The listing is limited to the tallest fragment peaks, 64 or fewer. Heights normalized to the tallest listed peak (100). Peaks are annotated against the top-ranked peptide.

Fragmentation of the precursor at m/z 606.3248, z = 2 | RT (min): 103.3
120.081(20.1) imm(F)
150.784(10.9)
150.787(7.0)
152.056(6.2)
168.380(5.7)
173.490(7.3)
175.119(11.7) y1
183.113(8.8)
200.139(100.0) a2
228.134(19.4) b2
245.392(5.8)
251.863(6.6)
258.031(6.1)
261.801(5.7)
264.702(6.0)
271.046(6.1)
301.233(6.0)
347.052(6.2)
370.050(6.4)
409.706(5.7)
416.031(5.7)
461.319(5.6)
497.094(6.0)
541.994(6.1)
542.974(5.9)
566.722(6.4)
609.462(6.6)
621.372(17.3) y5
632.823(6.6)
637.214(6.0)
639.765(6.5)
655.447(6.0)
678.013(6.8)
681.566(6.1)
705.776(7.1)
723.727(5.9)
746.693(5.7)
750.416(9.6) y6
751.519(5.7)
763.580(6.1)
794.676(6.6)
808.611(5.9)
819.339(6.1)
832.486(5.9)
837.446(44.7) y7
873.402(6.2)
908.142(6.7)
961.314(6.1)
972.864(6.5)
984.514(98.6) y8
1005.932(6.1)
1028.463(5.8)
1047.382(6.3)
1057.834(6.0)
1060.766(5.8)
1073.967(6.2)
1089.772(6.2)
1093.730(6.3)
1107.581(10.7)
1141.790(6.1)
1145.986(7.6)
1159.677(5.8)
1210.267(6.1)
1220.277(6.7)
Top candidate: NIFSEYGLIR
Estimated probability: 99%
Molecular formula: C56H86N14O16; Calculated mass: 1210.6346 Da; Mass error: +0.3 ppm; Residues whose order the peaks leave open: N1-I2, Y6-I9

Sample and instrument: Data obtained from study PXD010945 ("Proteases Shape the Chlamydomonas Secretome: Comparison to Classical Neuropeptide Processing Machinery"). The sample analysed here came from Chlamydomonas reinhardtii. Enzymatic digestion was performed using trypsin. Instrument for these spectra: Orbitrap Fusion.